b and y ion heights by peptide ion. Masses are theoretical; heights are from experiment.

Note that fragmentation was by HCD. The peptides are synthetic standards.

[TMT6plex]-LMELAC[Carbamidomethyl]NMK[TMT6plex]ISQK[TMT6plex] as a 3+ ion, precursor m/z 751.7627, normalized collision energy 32
343.25 100 b1
376.28 96 y1
474.29 35 b2
531.36 23 y5 2+
596.88 22 y6 2+
603.34 63 b3
653.90 24 y7 2+
716.42 72 b4
733.91 35 y8 2+
769.43 60 y9 2+
787.46 59 b5
825.98 52 y10 2+
890.50 43 y11 2+
939.51 39 b12 2+
956.02 86 y12 2+
1061.53 30 b7
1192.57 29 b8

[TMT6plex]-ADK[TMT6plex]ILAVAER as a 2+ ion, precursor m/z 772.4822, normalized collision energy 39
175.12 100 y1
301.21 17 b1
304.16 5 y2
375.20 9 y3
416.23 48 b2
474.27 7 y4
500.33 42 b5 2+
535.85 66 b6 2+
545.30 13 y5
564.87 61 y8 2+
585.39 39 b7 2+
620.91 21 b8 2+
622.38 6 y9 2+
658.39 10 y6
685.43 20 b9 2+
771.47 9 y7
773.49 17 b3
886.58 8 b4
999.66 10 b5
1070.70 15 b6
1128.73 17 y8
1169.77 6 b7
1240.80 4 b8
1243.76 4 y9
1369.85 12 b9

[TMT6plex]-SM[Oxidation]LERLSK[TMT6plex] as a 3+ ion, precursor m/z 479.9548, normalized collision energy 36
232.16 2 y2 2+
288.70 2 y3 2+
317.20 15 b1
366.75 42 y4 2+
376.28 36 y1
431.27 21 y5 2+
431.74 4 b5 2+
463.31 100 y2
464.24 15 b2
487.81 12 y6 2+
531.79 1 b7 2+
561.33 2 y7 2+
576.39 60 y3
577.32 11 b3
706.36 7 b4

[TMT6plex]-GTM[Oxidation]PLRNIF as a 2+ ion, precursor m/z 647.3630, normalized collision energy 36
166.09 22 y1
279.17 10 y2
287.19 30 b1
388.24 50 b2
451.26 22 b6 2+
508.28 30 b7 2+
535.27 100 b3
549.31 18 y4
564.82 15 b8 2+
662.40 8 y5
745.41 20 b5
759.45 80 y6
901.51 20 b6

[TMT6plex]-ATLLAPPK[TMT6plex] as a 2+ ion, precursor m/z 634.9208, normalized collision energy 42
301.21 41 b1
376.28 99 y1
402.26 67 b2
473.33 57 y2
515.34 76 b3
570.38 100 y3
628.42 63 b4
641.42 23 y4
699.46 34 b5
754.50 3 y5
867.59 1 y6
968.63 1 y7

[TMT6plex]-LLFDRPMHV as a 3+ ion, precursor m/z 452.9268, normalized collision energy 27
118.09 9 y1
255.15 7 y2
320.17 9 y5 2+
343.25 3 b1
437.77 10 b5 2+
456.34 7 b2
483.24 3 y4
486.30 3 b6 2+
551.82 100 b7 2+
603.41 2 b3
620.35 67 b8 2+
718.43 7 b4
754.37 1 y6

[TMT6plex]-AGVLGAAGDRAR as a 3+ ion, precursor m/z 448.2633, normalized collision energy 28
175.12 23 y1
201.63 100 y3 2+
246.16 6 y2
287.66 5 y5 2+
301.21 5 b1
323.17 8 y6 2+
358.23 6 b2
358.69 10 y7 2+
387.20 7 y8 2+
402.26 9 y3
443.75 11 y9 2+
457.30 61 b3
493.28 4 y10 2+
521.79 11 y11 2+
549.32 22 b10 2+
570.38 18 b4
574.31 8 y5
584.84 22 b11 2+
627.40 42 b5
645.34 3 y6
698.44 29 b6
941.53 20 b9

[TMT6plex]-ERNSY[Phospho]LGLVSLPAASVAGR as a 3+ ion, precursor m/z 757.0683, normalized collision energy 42
175.12 17 y1
232.14 4 y2
258.16 3 b2 2+
303.18 7 y3
315.18 4 b3 2+
358.70 11 b4 2+
359.21 8 b1
364.71 8 y8 2+
402.25 6 y4
480.21 21 b5 2+
489.28 11 y5
515.31 4 b2
536.75 18 b6 2+
560.32 21 y6
565.27 76 b7 2+
621.81 38 b8 2+
629.36 3 b3
631.35 29 y7
671.34 11 b9 2+
714.86 5 b10 2+
716.39 2 b4
728.40 100 y8
841.49 11 y9
928.52 28 y10
959.42 2 b5
1027.59 8 y11
1129.52 13 b7
1197.69 4 y13
1242.61 6 b8
1341.68 1 b9

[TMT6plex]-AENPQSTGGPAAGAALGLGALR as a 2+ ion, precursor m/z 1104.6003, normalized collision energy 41
175.12 49 y1
288.20 5 y2
301.21 70 b1
359.24 4 y3
416.26 12 y4
430.25 100 b2
529.35 5 y5
544.29 74 b3
569.34 7 y13 2+
586.37 13 y6
641.35 9 b4
699.45 6 y7
769.40 16 b5
770.49 4 y8
841.53 3 y9
856.44 6 b6
898.55 11 y10
957.48 3 b7
969.58 7 y11
1014.51 3 b8
1040.62 2 y12
1071.53 9 b9
1137.67 9 y13
1194.70 6 y14
1239.62 2 b11
1251.72 13 y15
1352.76 6 y16
1439.80 8 y17
1664.91 4 y19

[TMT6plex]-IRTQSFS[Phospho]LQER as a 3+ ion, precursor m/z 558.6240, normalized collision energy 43
175.12 100 y1
250.18 14 b2 2+
300.71 3 b3 2+
304.16 13 y2
343.25 43 b1
364.73 5 b4 2+
408.25 16 b5 2+
432.22 21 y3
481.78 16 b6 2+
499.36 3 b2
545.30 24 y4
600.40 14 b3
815.49 5 b5

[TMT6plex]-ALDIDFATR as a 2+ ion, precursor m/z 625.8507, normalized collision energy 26
175.12 14 y1
276.17 2 y2
301.21 10 b1
347.20 2 y3
414.29 7 b2
494.27 98 y4
529.32 47 b3
609.30 1 y5
642.40 3 b4
722.38 39 y6
757.43 100 b5
837.41 5 y7
904.50 9 b6
950.49 8 y8
975.53 13 b7
1076.58 8 b8

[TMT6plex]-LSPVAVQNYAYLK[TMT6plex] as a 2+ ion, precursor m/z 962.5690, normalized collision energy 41
343.25 96 b1
376.28 79 y1
430.29 100 b2
489.36 43 y2
527.34 7 b3
626.41 57 b4
652.42 39 y3
697.44 78 b5
723.46 23 y4
796.51 29 b6
886.52 12 y5
924.57 15 b7
1000.57 9 y6
1038.61 15 b8
1128.63 7 y7
1201.68 6 b9
1227.69 4 y8
1272.71 4 b10
1298.73 3 y9
1435.78 1 b11
1494.85 2 y11

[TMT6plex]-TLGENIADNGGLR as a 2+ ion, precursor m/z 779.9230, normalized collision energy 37
175.12 34 y1
288.20 3 y2
331.22 39 b1
345.22 3 y3
402.25 11 y4
444.30 17 b2
501.32 11 b3
516.29 100 y5
630.37 20 b4
631.32 5 y6
702.35 9 y7
744.41 40 b5
815.44 5 y8
857.49 14 b6
928.53 8 b7
929.48 13 y9
1043.56 19 b8
1058.52 3 y10
1115.54 16 y11
1157.60 2 b9
1214.62 2 b10
1228.63 13 y12
1271.64 4 b11

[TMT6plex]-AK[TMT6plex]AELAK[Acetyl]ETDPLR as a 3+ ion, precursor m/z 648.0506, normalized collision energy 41
175.12 39 y1
288.20 2 y2
301.21 4 b1
329.74 3 b2 2+
365.25 3 b3 2+
385.26 100 y3
429.78 26 b4 2+
486.32 12 b5 2+
521.84 10 b6 2+
601.33 2 y5
606.89 9 b7 2+
658.47 1 b2
671.41 6 b8 2+
721.93 1 b9 2+
730.37 1 y6
779.45 7 b10 2+
858.54 4 b4
900.48 2 y7
971.63 2 b5
1042.67 2 b6
1084.60 1 y9